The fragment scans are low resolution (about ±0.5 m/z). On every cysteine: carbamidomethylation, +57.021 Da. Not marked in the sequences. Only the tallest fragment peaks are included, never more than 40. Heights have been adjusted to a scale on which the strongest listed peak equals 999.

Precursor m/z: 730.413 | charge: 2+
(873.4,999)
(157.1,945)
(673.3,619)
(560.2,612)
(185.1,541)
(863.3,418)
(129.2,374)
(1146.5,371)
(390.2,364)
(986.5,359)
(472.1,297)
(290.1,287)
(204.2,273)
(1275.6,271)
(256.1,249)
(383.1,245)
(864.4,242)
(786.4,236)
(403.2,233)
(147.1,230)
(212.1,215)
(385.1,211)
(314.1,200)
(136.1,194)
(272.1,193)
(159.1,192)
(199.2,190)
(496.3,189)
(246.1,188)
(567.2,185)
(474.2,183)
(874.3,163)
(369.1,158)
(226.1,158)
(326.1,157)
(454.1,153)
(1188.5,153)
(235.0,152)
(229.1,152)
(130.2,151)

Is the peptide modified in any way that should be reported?
No, there is none to report.

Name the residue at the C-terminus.
Residue: lysine (K).

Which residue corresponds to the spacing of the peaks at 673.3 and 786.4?
gap=113.1; residue=leucine or isoleucine (L/I); residue mass=113.1

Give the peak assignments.
873.4 y9; 157.1 a2; 673.3 y7; 560.2 y6; 185.1 b2; 129.2 y1-H2O; 1146.5 y11; 390.2 y4; 986.5 y10; 204.2 y2; 1275.6 y12; 786.4 y8; 147.1 y1; 314.1 b3; 474.2 b4; 874.3 y9 M+1

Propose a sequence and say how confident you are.
AIECISIIGLSVGK [almost certain]

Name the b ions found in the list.
b2, b3 and b4.

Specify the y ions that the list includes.
y1, y2, y4, y6, y7, y8, y9, y10, y11 and y12.

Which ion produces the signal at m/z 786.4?
The m/z 786.4 peak is y8, meaning the last 8 residues (IIGLSVGK), charge 1+.